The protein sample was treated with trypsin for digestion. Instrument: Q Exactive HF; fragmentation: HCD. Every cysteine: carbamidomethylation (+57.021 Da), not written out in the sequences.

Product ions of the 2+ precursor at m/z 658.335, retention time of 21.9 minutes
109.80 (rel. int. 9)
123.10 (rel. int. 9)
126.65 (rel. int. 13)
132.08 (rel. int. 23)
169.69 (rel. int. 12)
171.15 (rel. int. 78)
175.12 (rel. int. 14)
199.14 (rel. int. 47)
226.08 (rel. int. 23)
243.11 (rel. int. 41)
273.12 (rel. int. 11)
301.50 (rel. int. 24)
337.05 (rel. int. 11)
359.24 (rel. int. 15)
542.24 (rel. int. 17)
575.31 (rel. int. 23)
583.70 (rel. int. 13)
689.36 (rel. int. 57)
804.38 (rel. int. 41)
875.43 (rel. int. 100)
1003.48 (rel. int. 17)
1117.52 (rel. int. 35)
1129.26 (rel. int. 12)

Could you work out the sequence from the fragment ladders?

From precursor m/z 658.335 and charge 2+, the neutral mass comes to 1314.655 Da.

The y series goes from the C-terminus, and its starting value is water plus a proton (19.018):
y1 175.12: +156.10 = R
y3 359.24: +184.12 = a gap consistent with A + L/I
y5 575.31: +216.07 = a gap consistent with D + T, or E + S
y6 689.36: +114.05 = N
y7 804.38: +115.02 = D
y8 875.43: +71.05 = A
y9 1003.48: +128.05 = Q
y10 1117.52: +114.04 = N
What remains between the final y ion and the whole peptide (MH+)? 198.14 = maybe V + V

What the steps support is {198.14}NQADN{216.07}{184.12}R; they leave the rest open.

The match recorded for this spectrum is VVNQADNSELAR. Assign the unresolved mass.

198.14 = VV (calculated 198.137)
216.07 = SE (calculated 216.075)
184.12 = LA (calculated 184.121)
Calculated mass 1314.653 Da; observed 1314.655 Da.

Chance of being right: 0.99
What each peak is: a2 = 171.15; y1 = 175.12; b2 = 199.14; internal NQ = 243.11; y3 = 359.24; y5 = 575.31; y6 = 689.36; y7 = 804.38; y8 = 875.43; y9 = 1003.48; y10 = 1117.52